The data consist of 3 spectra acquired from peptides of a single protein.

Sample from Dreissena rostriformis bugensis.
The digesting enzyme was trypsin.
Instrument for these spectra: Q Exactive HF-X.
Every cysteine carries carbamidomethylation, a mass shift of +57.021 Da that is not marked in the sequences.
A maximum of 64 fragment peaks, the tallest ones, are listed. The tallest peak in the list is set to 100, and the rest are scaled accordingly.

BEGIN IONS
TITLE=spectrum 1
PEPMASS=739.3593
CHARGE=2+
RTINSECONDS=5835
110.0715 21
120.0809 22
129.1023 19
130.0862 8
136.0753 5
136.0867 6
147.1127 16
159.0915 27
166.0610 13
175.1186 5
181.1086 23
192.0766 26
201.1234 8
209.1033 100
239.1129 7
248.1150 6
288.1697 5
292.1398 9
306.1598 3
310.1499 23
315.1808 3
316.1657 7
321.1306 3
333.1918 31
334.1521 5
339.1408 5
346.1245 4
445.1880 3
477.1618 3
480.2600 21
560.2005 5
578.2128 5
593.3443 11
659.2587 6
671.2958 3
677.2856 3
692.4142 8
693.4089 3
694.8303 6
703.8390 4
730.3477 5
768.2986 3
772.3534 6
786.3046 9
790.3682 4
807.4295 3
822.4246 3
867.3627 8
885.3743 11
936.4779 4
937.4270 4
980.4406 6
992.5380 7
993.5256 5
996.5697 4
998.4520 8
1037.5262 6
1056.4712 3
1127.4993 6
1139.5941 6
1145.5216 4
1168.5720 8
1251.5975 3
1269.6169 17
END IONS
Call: AHTMTEDVLFWK
P(correct): 99%
Other contenders: none close
Peak identities: 209.1033 -> b2, 333.1918 -> y2, 159.0915 -> W immonium, 310.1499 -> b3, 181.1086 -> a2, 120.0809 -> F immonium, 110.0715 -> H immonium, 480.2600 -> y3, 129.1023 -> y1-H2O, 1269.6169 -> y10, 147.1127 -> y1, 885.3743 -> b8, 593.3443 -> y4, 292.1398 -> b3-H2O, 786.3046 -> b7, 130.0862 -> y1-NH3, 867.3627 -> b8-H2O, 1168.5720 -> y9, 998.4520 -> b9, 692.4142 -> y5, 239.1129 -> internal HT, 316.1657 -> y2-NH3, 980.4406 -> b9-H2O, 1037.5262 -> y8, 694.8303 -> y11-H2O++, 1127.4993 -> b10-H2O, 334.1521 -> internal FW, 730.3477 -> prec-H2O++, 703.8390 -> y11++, 1145.5216 -> b10, 346.1245 -> internal TED, 936.4779 -> y7, 768.2986 -> b7-H2O, 807.4295 -> y6, 445.1880 -> internal TEDV, 306.1598 -> internal FW-CO, 477.1618 -> internal MTED, 1251.5975 -> y10-H2O, 315.1808 -> y2-H2O

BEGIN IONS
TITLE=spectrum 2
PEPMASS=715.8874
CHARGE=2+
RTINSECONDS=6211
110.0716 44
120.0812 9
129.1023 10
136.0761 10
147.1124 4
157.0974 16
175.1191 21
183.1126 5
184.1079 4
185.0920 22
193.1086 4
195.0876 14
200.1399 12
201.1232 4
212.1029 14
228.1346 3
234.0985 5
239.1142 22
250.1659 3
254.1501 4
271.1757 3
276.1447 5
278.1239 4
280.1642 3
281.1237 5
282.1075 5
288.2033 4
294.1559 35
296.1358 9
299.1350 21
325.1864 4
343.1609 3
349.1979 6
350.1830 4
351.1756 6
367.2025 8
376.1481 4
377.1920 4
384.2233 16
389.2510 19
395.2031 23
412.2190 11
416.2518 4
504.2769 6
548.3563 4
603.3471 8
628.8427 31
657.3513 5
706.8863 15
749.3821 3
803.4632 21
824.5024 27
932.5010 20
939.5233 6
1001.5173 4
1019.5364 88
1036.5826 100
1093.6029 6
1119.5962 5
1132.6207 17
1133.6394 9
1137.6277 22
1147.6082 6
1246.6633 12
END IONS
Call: VGHTPDYIFLLR
P(correct): 90%
Other contenders: none close
Peak identities: 1036.5826 -> y8, 110.0716 -> H immonium, 294.1559 -> b3, 628.8427 -> b11++, 824.5024 -> y6, 395.2031 -> b4, 1137.6277 -> y9, 239.1142 -> internal HT, 175.1191 -> y1, 157.0974 -> b2, 706.8863 -> prec-H2O++, 195.0876 -> internal GH, 129.1023 -> a2, 136.0761 -> Y immonium, 296.1358 -> internal GHT, 120.0812 -> F immonium, 939.5233 -> y7, 657.3513 -> y11-H2O++, 276.1447 -> b3-H2O, 377.1920 -> b4-H2O, 288.2033 -> y2, 548.3563 -> y4, 278.1239 -> internal GHT-H2O, 376.1481 -> internal PDY, 271.1757 -> y2-NH3, 749.3821 -> internal PDYIFL

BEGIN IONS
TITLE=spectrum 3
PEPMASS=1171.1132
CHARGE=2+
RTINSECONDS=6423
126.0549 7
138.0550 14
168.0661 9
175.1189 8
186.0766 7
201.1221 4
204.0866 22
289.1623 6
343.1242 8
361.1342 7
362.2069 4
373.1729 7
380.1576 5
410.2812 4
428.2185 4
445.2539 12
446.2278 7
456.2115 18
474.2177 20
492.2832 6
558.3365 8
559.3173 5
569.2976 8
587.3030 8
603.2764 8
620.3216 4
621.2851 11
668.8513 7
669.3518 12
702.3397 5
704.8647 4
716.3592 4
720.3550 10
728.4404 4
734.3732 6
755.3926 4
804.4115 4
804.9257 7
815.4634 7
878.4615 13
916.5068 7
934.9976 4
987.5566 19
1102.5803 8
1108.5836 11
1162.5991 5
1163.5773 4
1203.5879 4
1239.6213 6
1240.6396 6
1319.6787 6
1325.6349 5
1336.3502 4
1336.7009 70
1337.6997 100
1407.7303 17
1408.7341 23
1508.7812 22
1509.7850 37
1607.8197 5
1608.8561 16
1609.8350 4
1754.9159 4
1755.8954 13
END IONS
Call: ISGDTIFVTAPHDATSGIIGVNR
P(correct): 99%
Other contenders: none close
Peak identities: 1337.6997 -> y13 isotope, 1336.7009 -> y13, 1509.7850 -> y15 isotope, 1408.7341 -> y14 isotope, 1508.7812 -> y15, 474.2177 -> b5, 987.5566 -> y10, 456.2115 -> b5-H2O, 1407.7303 -> y14, 669.3518 -> y13++ isotope, 445.2539 -> y4, 1102.5803 -> b11, 175.1189 -> y1, 558.3365 -> y5, 569.2976 -> b6-H2O, 587.3030 -> b6, 361.1342 -> internal SGDT, 815.4634 -> y8, 668.8513 -> y13++, 373.1729 -> b4, 916.5068 -> y9, 734.3732 -> b7, 1239.6213 -> b12, 289.1623 -> y2, 1319.6787 -> y13-NH3, 1162.5991 -> prec-NH3++, 620.3216 -> b12++, 728.4404 -> y7, 201.1221 -> b2, 428.2185 -> y4-NH3, 1754.9159 -> y17, 362.2069 -> internal TIF, 716.3592 -> b7-H2O

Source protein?
Clathrin heavy chain linker core motif domain-containing protein (DPMN_010658, A0A9D4N2N6, Dreissena polymorpha).

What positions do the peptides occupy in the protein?
AHTMTEDVLFWK (110-121), ISGDTIFVTAPHDATSGIIGVNR (307-329), VGHTPDYIFLLR (517-528).

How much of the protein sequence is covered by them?
The sequence coverage is 47 of 727 residues, equal to 6%.